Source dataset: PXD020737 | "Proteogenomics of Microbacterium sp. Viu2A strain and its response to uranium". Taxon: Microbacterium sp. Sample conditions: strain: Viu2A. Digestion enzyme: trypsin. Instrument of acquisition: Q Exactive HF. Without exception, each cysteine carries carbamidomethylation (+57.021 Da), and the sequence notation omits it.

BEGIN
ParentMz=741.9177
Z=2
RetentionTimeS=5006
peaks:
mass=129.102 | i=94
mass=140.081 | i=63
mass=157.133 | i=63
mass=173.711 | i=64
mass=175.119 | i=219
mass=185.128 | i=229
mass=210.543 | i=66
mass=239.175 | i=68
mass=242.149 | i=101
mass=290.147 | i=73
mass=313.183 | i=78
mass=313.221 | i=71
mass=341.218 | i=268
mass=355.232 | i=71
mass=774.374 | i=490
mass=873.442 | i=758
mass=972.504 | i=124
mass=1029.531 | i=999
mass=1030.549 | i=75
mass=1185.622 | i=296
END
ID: LAIGVGVVGANIEDR
Est. probability: 99%
Mods: none | Chemical formula: C64H111N19O21 | Calculated mass: 1481.8202 Da | Mass error: +0.4 ppm | Cleavages seen: 9 of 14 | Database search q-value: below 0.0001 | Neutral mass: 1481.821 Da | Residues whose order the peaks leave open: L1-A2, G9-E13
Assigned peaks: 175.119 = y1 +R, 290.147 = y2 +D, 774.374 = y7, 873.442 = y8 +V, 972.504 = y9 +V, 1029.531 = y10 +G, 1185.622 = y12 +GV, 185.128 = b2 +LA, 355.232 = b4 +IG, 157.133 = a2, 242.149 = int AIG, 341.218 = int AIGV